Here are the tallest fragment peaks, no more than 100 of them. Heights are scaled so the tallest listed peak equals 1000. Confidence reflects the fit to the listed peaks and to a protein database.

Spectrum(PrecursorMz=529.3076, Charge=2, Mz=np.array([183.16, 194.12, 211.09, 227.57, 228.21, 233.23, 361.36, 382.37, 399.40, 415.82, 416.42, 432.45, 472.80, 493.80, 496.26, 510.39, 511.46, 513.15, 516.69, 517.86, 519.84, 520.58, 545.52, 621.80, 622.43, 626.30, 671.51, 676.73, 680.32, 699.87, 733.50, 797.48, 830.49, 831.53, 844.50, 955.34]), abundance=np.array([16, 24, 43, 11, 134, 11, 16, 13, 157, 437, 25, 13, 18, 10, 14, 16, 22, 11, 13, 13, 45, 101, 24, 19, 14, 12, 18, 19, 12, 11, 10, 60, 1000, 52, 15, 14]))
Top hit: LNPGMLATIK
Confidence: 99%
Modified residues: none; Formula: C47H84N12O13S; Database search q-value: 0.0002; Order not fixed by the main ion series: L1-N2, P3-M5, L6-A7, T8-K10
Fragment annotation: 211.09 -> b2-NH3; 228.21 -> b2; 361.36 -> y3; 415.82 -> y8^2; 520.58 -> prec-H2O^2; 545.52 -> y5; 830.49 -> y8; 831.53 -> y8+i

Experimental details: The study covers Bathymodiolus thermophilus and Bathymodiolus azoricus. Conditions of this sample: material: gill tissue. Protein digestion was performed with trypsin. Fragment masses are of low resolution, good to about 0.5 m/z.